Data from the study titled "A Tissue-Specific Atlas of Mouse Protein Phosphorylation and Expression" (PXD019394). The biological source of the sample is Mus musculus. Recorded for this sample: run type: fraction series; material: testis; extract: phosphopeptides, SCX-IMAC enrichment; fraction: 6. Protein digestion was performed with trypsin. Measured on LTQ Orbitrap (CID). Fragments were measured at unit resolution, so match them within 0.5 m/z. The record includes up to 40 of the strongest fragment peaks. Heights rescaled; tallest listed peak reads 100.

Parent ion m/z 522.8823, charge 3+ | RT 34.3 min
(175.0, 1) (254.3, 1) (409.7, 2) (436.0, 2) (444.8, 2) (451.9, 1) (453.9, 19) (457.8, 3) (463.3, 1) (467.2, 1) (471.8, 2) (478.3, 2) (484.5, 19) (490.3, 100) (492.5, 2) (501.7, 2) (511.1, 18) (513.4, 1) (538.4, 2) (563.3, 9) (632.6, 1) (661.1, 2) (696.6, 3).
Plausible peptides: {"RGS[Phospho]LS[Phospho]PPSSAYER": "95%"}
PTMs: phosphorylation on S3 and phosphorylation on S5
Elemental formula: C59H97N19O27P2
Theoretical neutral mass: 1565.6277 Da
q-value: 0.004
Protein match: Histone-lysine N-methyltransferase SETD2 (Setd2, E9Q5F9)
Location: 2051-2063
Precursor neutral mass: 1565.625 Da
Order taken from the database: R1-S5, P6-R13
Peak annotations: 490.3 = prec-H3PO4+++; 453.9 = y8++; 563.3 = b5-H3PO4+; 661.1 = b5+